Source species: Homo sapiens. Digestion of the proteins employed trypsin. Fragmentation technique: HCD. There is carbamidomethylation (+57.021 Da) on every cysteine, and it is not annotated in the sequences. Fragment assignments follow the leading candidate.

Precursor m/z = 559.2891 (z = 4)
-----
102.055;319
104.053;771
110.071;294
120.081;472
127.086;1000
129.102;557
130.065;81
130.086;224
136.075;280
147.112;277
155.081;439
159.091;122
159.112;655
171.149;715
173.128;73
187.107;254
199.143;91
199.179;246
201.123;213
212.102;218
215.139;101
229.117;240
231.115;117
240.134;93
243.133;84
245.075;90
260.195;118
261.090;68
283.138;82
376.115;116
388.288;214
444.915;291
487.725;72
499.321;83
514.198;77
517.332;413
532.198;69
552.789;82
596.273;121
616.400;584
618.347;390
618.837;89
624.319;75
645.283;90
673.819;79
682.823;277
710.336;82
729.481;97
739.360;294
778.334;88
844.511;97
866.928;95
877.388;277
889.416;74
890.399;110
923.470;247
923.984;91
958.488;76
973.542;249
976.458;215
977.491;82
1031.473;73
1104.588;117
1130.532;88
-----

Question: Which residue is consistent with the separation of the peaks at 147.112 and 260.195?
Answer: Here the gap is 113.083, a match for leucine or isoleucine (L/I) with its residue mass of 113.084.

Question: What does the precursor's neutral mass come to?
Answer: A neutral mass of 2233.127 Da follows from (m/z − 1.00728) × 4.

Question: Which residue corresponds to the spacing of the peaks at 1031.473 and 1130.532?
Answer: The separation is 99.059, consistent with valine (V) at residue mass 99.068.

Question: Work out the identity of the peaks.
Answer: 102.055: imm. E, 104.053: imm. M, 110.071: imm. H, 120.081: imm. F, 127.086: a2, 129.102: y1-H2O, 130.086: y1-NH3, 136.075: imm. Y, 147.112: y1, 155.081: b2, 171.149: internal VV-CO, 199.143: internal VV, 201.123: internal DL-CO, 212.102: b3, 229.117: internal DL, 231.115: internal VM, 245.075: internal ED, 260.195: y2, 261.090: internal ME, 283.138: b4, 376.115: internal MED, 388.288: y3, 499.321: y4-H2O, 517.332: y4, 616.400: y5, 729.481: y6, 844.511: y7, 973.542: y8, 1031.473: b10, 1104.588: y9, 1130.532: b11

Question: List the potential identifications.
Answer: GPGAAYHMFVVMEDLVEKLK
Reliability: very strong, 99%

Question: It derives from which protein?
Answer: Intraflagellar transport protein 57 homolog (IFT57, Q9NWB7), residues 33 to 52.

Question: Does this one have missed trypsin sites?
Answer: Missed after K18; count 1.

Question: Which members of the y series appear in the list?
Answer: y1, y2, y3, y4, y5, y6, y7, y8 and y9.